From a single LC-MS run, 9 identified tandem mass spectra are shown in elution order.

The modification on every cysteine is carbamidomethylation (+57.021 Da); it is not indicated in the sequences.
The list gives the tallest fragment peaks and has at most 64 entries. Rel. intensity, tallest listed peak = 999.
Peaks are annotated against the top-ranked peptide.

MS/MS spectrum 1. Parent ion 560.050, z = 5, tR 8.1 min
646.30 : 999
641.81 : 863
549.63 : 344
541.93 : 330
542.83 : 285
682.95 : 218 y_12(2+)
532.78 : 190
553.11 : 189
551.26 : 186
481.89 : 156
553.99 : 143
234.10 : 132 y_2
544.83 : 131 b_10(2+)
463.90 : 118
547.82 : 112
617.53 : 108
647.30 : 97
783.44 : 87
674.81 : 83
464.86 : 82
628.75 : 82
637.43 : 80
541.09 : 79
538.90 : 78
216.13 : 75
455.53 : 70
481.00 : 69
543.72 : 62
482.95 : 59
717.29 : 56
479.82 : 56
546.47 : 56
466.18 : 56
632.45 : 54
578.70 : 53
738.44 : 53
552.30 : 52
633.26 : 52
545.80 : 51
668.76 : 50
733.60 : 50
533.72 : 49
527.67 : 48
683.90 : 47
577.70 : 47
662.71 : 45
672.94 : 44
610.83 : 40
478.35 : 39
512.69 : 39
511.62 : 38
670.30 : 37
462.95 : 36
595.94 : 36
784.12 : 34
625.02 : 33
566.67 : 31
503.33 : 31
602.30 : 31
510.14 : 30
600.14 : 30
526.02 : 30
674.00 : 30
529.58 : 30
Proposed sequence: SQDSDHPPSHDTQPGEHQKTHTDSK
Match probability: 90%
Molecular formula: C113H170N38O46
Residues the ladder does not order: S1-H10, D11-Q13, P14-D23, S24-K25

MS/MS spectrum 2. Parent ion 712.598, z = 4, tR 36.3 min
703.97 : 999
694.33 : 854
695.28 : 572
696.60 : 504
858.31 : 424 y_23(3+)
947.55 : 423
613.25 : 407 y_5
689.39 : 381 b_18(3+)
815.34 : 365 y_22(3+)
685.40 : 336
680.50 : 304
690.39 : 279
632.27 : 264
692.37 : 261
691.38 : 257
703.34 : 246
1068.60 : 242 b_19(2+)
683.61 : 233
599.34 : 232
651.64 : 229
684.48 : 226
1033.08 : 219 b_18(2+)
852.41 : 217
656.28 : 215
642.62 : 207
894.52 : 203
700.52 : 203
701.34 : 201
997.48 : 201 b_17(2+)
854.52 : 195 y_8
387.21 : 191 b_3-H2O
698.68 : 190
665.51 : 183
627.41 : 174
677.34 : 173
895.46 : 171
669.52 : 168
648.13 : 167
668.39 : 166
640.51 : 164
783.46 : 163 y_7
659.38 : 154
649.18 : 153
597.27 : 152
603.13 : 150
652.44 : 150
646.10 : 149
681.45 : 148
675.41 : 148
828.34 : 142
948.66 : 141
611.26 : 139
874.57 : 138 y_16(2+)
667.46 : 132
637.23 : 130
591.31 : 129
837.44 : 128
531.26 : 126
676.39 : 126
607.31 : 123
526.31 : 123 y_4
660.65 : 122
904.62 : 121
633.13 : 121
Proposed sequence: M(ox)QESQETHISNHLDEVVAAVSITHR
Match probability: 99%
Molecular formula: C118H191N37O43S
Residues the ladder does not order: M1-Q2, S4-I9, S10-V17, I22-R25

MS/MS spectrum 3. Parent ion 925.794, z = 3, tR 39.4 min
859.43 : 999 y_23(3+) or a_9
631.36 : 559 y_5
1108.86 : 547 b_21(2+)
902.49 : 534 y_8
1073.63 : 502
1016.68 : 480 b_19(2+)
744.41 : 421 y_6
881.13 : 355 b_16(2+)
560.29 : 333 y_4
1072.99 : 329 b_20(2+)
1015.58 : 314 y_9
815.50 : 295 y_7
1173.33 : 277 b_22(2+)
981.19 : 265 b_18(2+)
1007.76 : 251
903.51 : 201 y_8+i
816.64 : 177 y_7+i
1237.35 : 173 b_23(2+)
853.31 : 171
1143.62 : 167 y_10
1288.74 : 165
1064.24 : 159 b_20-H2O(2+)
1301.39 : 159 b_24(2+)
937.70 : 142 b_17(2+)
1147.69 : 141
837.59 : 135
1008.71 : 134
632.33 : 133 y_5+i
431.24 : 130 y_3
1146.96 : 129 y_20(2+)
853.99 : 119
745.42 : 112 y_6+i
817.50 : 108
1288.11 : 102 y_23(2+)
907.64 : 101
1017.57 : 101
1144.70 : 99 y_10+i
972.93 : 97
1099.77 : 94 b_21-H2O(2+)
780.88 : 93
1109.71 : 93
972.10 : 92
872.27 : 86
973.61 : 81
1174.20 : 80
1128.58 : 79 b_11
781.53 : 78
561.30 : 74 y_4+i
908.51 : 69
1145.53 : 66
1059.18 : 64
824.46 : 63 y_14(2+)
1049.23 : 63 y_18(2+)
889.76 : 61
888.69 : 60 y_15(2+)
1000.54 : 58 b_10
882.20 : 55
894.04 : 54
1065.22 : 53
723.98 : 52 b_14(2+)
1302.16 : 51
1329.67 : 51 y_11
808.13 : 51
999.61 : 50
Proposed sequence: AEPGQPVHALQGCTWQLSALAEQQR
Match probability: 99%
Molecular formula: C119H187N37O38S
Residues the ladder does not order: A1-E2, P3-Q5, P6-V7, H8-L10, G12-T14

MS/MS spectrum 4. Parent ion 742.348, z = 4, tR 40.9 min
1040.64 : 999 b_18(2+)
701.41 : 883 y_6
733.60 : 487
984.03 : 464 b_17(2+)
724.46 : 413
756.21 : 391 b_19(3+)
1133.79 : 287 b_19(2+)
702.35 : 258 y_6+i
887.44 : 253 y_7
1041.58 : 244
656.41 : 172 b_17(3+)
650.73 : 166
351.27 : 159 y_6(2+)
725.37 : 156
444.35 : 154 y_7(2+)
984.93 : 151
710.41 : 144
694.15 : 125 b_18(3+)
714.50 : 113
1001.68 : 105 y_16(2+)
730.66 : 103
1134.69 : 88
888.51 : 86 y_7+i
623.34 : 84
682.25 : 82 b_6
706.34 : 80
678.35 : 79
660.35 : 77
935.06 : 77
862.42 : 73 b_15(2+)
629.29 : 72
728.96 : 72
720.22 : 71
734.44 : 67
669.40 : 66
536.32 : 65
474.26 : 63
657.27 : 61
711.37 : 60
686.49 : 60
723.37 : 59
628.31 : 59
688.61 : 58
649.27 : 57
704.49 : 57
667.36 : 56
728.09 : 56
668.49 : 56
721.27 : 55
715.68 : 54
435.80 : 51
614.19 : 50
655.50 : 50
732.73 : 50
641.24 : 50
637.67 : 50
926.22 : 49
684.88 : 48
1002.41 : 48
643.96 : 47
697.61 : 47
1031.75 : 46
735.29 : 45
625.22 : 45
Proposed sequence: HEMVANPSVLCSHFNQDLWPEQSIK
Match probability: 90%
Molecular formula: C130H196N36O40S2
Residues the ladder does not order: H1-N6, P7-V9, L10-N15, Q16-D17, P20-K25

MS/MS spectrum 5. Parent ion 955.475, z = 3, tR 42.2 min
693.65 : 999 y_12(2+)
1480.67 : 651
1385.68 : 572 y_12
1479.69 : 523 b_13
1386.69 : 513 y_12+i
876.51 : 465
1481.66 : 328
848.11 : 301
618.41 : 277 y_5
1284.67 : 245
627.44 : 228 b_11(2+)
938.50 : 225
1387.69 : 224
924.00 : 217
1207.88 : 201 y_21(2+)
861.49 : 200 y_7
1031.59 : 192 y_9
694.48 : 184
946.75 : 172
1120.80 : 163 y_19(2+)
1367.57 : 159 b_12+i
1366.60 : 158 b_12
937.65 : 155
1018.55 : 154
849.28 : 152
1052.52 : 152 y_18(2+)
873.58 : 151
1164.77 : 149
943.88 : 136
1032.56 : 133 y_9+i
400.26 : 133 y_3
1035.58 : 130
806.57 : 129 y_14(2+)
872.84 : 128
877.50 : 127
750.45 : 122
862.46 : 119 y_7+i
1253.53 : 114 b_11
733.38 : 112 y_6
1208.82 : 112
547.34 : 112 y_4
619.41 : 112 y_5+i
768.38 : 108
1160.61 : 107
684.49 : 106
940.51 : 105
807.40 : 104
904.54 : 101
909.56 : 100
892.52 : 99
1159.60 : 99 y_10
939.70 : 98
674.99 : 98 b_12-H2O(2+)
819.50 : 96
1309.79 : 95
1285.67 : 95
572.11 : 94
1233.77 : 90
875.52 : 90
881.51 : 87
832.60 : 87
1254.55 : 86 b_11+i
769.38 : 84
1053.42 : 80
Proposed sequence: FTAMSSHFTQDLLPEQGIQDAFPKR
Match probability: 99%
Molecular formula: C128H194N34O39S
Residues the ladder does not order: F1-M4, F8-D11, P14-E15, G17-I18, P23-R25

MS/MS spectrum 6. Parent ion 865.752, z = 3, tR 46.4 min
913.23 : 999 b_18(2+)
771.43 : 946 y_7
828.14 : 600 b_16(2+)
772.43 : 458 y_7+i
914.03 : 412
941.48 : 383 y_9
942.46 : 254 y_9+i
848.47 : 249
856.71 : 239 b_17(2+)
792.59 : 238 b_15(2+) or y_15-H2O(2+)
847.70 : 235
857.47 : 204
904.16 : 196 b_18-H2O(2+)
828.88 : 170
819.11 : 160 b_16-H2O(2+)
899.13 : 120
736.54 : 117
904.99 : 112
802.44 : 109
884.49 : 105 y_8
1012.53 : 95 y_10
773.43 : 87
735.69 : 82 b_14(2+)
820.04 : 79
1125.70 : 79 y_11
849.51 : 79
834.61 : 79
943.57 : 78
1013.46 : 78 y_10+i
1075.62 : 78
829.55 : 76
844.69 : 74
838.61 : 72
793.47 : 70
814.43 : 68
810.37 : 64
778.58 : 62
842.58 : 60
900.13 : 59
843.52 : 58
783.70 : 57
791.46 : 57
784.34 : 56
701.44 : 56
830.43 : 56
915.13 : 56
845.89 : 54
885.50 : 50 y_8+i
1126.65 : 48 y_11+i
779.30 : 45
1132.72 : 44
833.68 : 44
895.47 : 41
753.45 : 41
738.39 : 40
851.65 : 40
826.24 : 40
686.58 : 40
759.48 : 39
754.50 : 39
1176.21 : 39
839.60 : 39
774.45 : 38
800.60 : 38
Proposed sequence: SPDGNHSSDPTEFVLAGLPNLNSAR
Match probability: 90%
Molecular formula: C110H171N33O40
Residues the ladder does not order: S1-V14, P19-R25

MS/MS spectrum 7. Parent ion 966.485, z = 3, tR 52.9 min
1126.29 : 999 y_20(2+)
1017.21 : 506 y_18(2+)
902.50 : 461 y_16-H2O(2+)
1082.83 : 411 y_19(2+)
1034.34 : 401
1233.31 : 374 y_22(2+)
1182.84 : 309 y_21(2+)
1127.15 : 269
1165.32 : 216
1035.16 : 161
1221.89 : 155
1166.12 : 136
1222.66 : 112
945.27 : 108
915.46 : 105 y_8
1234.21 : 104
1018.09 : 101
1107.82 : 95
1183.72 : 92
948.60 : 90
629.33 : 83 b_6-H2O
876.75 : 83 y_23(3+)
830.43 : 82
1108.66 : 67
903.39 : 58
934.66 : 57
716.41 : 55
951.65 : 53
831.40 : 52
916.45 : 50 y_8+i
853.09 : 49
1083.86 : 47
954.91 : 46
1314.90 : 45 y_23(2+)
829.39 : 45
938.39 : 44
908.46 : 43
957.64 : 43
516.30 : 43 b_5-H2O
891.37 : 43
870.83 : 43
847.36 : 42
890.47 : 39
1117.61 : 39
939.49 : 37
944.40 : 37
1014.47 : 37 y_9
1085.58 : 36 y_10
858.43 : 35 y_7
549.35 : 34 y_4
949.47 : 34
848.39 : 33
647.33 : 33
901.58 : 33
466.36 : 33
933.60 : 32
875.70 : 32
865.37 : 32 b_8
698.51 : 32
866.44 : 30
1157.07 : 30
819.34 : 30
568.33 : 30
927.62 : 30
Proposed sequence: VGLYTISMNPANIYQFAVGGHDQFVR
Match probability: 98%
Molecular formula: C132H197N35O37S
Residues the ladder does not order: V1-L3, N9-F16, G20-D22, Q23-R26

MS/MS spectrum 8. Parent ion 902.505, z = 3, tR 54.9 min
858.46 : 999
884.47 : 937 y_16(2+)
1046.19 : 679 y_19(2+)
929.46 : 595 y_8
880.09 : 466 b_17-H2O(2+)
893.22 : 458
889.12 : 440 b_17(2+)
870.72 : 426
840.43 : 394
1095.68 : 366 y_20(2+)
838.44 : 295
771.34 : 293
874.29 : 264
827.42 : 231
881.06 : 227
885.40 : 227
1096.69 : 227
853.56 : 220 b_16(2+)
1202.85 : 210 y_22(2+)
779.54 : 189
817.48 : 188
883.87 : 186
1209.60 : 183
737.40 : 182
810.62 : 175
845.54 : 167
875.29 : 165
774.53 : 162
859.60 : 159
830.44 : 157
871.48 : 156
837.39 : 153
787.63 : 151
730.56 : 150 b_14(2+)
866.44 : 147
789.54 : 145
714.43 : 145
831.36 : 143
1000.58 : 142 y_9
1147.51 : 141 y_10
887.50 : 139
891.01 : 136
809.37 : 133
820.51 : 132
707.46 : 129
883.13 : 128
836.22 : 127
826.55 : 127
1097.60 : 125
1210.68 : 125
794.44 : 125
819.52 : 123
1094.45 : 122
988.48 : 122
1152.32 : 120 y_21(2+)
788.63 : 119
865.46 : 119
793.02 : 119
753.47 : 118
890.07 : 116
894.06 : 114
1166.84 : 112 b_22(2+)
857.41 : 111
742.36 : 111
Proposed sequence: STLTLVPLLGVHEVVFAPVTEEQAR
Match probability: 99%
Molecular formula: C123H201N31O37
Residues the ladder does not order: S1-L3, P7-L9, G10-V14, P18-E22, Q23-R25

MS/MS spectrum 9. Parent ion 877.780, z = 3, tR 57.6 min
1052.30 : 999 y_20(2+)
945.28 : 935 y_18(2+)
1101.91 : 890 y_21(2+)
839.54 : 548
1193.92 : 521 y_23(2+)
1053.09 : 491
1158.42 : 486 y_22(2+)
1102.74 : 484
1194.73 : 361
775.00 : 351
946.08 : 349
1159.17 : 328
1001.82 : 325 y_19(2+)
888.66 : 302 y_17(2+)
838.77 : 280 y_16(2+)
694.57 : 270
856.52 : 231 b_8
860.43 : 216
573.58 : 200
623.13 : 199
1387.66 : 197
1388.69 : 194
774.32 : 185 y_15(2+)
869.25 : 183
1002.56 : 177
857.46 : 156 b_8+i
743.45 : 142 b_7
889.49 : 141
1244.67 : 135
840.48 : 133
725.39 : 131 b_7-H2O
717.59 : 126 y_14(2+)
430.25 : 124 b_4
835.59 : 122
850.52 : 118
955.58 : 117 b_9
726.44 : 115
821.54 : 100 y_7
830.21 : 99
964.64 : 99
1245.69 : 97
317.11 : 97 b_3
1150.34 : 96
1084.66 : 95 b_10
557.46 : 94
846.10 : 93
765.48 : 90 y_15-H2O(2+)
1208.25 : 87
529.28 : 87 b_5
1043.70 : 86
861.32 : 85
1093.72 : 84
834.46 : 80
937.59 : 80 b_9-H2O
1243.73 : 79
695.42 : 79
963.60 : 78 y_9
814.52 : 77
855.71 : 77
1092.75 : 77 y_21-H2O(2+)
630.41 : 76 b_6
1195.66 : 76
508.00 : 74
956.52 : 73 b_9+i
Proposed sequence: NMALVTLLVENGADVQAAAHGDFFK
Match probability: 99%
Molecular formula: C117H183N31O36S
Residues the ladder does not order: N1-M2, G12-Q16, A19-K25

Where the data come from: The sample: run type: standard; material: synthetic tryptic peptide pool. The spectra come from Orbitrap Fusion ETD, and fragmentation was by CID. Fragments were measured at unit resolution, so match them within 0.5 m/z. No biological sample was used; the peptides were synthesised.